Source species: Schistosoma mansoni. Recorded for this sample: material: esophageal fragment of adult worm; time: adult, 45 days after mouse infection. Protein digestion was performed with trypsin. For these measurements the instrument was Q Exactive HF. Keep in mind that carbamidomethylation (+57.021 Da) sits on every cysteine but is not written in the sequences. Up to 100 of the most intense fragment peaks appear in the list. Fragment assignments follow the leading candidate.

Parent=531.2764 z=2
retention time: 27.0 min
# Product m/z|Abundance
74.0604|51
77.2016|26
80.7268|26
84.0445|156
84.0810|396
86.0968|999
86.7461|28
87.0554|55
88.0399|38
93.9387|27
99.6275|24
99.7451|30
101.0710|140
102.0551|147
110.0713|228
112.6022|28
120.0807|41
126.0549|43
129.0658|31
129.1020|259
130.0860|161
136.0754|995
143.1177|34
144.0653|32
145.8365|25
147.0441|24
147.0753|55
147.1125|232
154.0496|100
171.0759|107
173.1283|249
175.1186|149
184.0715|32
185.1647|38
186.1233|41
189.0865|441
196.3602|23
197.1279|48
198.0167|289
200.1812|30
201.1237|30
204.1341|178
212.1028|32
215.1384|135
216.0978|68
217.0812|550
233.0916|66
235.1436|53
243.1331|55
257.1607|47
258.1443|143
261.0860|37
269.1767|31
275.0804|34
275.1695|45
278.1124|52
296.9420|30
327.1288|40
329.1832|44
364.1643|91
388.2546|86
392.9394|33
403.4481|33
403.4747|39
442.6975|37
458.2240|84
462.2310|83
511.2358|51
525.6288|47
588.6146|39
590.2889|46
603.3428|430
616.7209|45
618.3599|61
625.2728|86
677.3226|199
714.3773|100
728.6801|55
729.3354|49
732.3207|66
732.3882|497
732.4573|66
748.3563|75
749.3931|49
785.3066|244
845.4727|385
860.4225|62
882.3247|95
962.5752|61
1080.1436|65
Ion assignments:
y1 +K: 147.1125
y2 +Q: 275.1695
y3 +I: 388.2546
y5 +SQ: 603.3428
y6 +E: 732.3882
y7 +I: 845.4727
b2 +SE: 217.0812
y1-H2O: 129.1020
y1-NH3: 130.0860
y2-H2O: 257.1607
y2-NH3: 258.1443
y6-H2O: 714.3773
a2: 189.0865
internal SQI: 329.1832
internal IESQ: 458.2240
imm(E-H2O): 84.0445
imm(K-NH3): 84.0810
imm(L/I): 86.0968
imm(Q): 101.0710
imm(E): 102.0551
Shortlist:
1. SEIESQIQK 0.99
Modifications: none
Formula: C44H76N12O18
Theoretical neutral mass: 1060.5401 Da
Mass error: -1.7 ppm
Intensity explained: 49%
Backbone bonds with an ion: 6 of 8
Measured neutral mass: 1060.538 Da
Residues whose order the peaks leave open: S1-E2, S5-Q6
Probable co-eluting peptide: YNCNFCGK, charge 2, m/z 531.71; its peaks: y2 204.1341, b2 278.1124, y3 364.1643, y4 511.2358, y5 625.2728, y6 785.3066